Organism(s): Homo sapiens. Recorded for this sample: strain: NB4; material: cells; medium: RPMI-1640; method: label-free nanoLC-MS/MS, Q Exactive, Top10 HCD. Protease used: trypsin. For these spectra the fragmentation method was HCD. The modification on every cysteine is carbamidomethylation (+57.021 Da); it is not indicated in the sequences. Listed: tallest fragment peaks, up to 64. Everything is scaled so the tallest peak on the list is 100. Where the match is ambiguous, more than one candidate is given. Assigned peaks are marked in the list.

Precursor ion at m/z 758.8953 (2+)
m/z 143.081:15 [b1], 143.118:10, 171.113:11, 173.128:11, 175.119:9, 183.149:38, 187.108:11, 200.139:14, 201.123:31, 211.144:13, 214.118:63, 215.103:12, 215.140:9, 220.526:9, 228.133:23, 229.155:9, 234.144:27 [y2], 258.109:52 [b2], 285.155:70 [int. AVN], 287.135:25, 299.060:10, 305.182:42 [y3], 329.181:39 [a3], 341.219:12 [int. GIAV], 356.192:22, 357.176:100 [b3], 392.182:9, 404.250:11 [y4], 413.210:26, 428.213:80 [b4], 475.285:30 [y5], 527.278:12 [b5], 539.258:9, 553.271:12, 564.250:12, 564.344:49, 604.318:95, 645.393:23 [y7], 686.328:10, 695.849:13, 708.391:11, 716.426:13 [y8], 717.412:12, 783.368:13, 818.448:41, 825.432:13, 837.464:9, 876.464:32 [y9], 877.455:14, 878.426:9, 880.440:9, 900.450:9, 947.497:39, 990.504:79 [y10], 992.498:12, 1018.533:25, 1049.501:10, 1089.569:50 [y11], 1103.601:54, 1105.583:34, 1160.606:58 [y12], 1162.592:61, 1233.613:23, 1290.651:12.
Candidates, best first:
  [Carbamyl]-VDVAVNCAGIAVASK, probability 99%
Mods: carbamylation on the N-terminus; Molecular formula: C63H109N19O22S; Theoretical neutral mass: 1515.7715 Da; Share of listed intensity explained: 43%; Protein: 3-hydroxyacyl-CoA dehydrogenase type-2 (HSD17B10, Q99714); Protein positions: 85-99; Protein's organism: Homo sapiens